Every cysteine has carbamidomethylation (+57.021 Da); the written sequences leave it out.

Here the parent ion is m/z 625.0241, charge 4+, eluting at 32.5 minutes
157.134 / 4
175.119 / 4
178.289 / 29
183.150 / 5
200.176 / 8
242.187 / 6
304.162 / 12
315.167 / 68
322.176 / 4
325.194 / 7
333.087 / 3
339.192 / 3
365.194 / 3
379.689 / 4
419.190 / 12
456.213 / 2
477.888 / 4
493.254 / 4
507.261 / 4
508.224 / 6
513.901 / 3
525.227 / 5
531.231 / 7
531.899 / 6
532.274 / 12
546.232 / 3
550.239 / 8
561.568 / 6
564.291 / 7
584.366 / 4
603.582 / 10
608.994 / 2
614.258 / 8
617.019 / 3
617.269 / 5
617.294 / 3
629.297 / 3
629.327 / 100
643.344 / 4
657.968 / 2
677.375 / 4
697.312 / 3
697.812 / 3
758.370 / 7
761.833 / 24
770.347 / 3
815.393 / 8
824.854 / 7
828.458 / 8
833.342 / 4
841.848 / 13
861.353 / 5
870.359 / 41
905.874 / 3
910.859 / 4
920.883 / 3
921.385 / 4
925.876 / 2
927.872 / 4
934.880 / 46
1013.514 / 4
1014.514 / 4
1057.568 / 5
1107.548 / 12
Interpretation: not identified
Measured neutral mass: 2496.067 Da

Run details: Species of origin: Escherichia coli. Conditions of this sample: fraction: peptide SEC fraction 9. The enzyme used for digestion was trypsin. Fragmentation was carried out by HCD, with Orbitrap Fusion Lumos as the instrument.